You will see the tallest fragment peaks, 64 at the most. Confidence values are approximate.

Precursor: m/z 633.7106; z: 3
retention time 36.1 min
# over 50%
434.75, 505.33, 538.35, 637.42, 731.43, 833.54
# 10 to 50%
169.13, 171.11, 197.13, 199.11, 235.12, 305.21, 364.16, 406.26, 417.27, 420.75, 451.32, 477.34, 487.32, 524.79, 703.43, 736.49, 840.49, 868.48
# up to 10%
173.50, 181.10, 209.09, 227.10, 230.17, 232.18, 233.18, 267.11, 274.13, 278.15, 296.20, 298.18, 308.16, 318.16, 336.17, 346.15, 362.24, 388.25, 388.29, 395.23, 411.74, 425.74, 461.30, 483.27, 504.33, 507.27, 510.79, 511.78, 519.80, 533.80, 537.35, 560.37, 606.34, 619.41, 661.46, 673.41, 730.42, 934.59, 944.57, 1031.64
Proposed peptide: [TMTpro]-TVPEHPTPVVSK[TMTpro] - confident
Cleavages seen: 10 of 11 | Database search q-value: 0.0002 | Organism: Rattus norvegicus | Precursor neutral mass: 1898.110 Da
Annotated peaks: VP-CO internal 169.13, PT-CO internal 171.11, PT-H2O internal 181.10, VP internal 197.13, PT internal 199.11, PE-H2O internal 209.09, PE internal 227.10, HP internal 235.12, EH internal 267.11, PVV internal 296.20, TPV internal 298.18, whole tag 305.21, HPT-H2O internal 318.16, HPT internal 336.17, PEH-H2O internal 346.15, PEH internal 364.16, PTPV internal 395.23, b1 406.26, y5^2+ 417.27, b5-H2O^2+ 425.74, b5^2+ 434.75, y1 451.32, a2 477.34, b6^2+ 483.27, b2-H2O 487.32, b2 505.33, b7-H2O^2+ 524.79, b7^2+ 533.80, y2 538.35, y3-H2O 619.41, y3 637.42, a4 703.43, b4 731.43, y4 736.49, y5 833.54, a5 840.49, b5 868.48, y6 934.59, y7 1031.64

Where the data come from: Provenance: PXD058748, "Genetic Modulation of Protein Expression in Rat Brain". Source species: Rattus norvegicus. Experimental condition: material: whole brain. Proteolysis was carried out with trypsin. MS instrument: Orbitrap Fusion | fragmentation: HCD.